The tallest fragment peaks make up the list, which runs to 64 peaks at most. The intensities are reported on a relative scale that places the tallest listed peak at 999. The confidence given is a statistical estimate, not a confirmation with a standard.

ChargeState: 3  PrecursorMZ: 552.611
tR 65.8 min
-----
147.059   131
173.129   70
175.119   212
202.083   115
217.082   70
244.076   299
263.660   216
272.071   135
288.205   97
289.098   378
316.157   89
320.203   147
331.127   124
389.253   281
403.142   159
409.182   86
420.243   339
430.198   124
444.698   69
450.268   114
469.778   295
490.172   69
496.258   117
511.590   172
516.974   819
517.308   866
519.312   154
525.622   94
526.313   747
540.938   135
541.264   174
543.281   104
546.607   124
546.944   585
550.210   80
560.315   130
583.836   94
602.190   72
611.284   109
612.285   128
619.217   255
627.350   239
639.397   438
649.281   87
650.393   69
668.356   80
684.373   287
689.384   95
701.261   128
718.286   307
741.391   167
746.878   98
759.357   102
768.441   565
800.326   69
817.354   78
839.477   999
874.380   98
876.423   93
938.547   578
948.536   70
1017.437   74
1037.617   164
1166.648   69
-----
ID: (+43.01)-MNNSEVVAEIHTLR
P(correct): 30%
Runners-up: -
Marked peaks: 175.119 [y1], 288.205 [y2], 389.253 [y3], 526.313 [y4], 263.660 [y4^2], 639.397 [y5], 320.203 [y5^2], 768.441 [y6], 839.477 [y7], 420.243 [y7^2], 938.547 [y8], 469.778 [y8^2], 1037.617 [y9], 519.312 [y9^2], 583.836 [y10^2], 627.350 [y11^2], 684.373 [y12^2], 741.391 [y13^2], 289.098 [b2], 403.142 [b3], 490.172 [b4], 619.217 [b5], 718.286 [b6], 817.354 [b7], 1017.437 [b9], 272.071 [b2-NH3], 602.190 [b5-NH3], 701.261 [b6-NH3], 800.326 [b7-NH3], 147.059 [a1], 546.607 [precursor-H2O^3], 202.083 [int NS], 217.082 [int SE], 331.127 [int NSE], 430.198 [int NSEV]

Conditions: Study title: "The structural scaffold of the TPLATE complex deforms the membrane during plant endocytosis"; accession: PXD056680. Species of origin: Arabidopsis thaliana. enzyme=trypsin.